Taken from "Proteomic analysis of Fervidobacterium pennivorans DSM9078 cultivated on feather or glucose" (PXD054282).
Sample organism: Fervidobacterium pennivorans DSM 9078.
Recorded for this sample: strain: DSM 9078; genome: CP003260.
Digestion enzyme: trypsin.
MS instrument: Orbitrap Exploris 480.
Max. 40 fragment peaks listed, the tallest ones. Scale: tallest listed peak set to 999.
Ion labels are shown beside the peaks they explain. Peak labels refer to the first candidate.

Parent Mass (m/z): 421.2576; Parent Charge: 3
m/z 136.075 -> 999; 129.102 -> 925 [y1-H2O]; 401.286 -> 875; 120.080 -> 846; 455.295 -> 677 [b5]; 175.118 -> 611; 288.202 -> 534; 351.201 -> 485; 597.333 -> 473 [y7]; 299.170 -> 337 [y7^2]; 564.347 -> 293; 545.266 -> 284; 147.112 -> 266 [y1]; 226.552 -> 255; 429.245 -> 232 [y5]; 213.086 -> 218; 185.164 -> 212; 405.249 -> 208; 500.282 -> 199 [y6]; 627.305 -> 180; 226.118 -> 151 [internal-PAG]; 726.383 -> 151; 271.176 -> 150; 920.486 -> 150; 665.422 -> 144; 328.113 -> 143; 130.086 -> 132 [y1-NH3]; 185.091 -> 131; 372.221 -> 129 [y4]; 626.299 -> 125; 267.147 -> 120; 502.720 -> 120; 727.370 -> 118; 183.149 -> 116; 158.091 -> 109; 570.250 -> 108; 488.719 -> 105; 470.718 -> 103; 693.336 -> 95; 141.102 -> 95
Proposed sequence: KVGVAPLPAGPAGK
How sure: probable
Chemical formula: C58H100N16O15; Calculated monoisotopic mass: 1260.7554 Da; Error: -3.5 ppm; Matched intensity: 30%; Bond coverage: 6 of 13; Protein: Carbohydrate ABC transporter substrate-binding protein, CUT1 family (Ferpe_0504, H9UAU9); Protein's organism: Fervidobacterium pennivorans; Precursor neutral mass: 1260.751 Da